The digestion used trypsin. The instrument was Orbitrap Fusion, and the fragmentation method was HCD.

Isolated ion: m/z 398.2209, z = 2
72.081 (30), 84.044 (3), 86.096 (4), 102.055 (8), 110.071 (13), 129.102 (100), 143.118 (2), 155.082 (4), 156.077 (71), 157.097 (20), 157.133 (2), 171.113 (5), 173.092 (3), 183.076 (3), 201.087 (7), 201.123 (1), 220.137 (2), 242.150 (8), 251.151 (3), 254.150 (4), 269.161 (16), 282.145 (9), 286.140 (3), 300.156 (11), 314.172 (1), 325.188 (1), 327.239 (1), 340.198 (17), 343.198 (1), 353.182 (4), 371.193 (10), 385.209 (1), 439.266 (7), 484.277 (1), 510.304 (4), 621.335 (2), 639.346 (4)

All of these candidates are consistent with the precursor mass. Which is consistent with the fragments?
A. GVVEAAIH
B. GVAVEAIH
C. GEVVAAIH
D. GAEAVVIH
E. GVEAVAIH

Pick E, GVEAVAIH. Per candidate, the matched b and y ions number 6 for A, 5 for B, 6 for C, 2 for D and 9 for E.

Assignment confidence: secure
Fragment ions: Imm-V 72.08; Imm-E-H2O 84.04; Imm-L/I 86.10; Imm-E 102.06; Imm-H 110.07; a2 129.10; int AV-CO 143.12; y1 156.08; b2 157.10; int AV 171.11; int EA-CO 173.09; int EA-H2O 183.08; int EA 201.09; y4++ 220.14; int AVA 242.15; y2-H2O 251.15; y2 269.16; int VEA-H2O 282.15; b3 286.14; int VEA 300.16; y3 340.20; int EAVA 371.19; y4 439.27; y5 510.30; y6-H2O 621.34; y6 639.35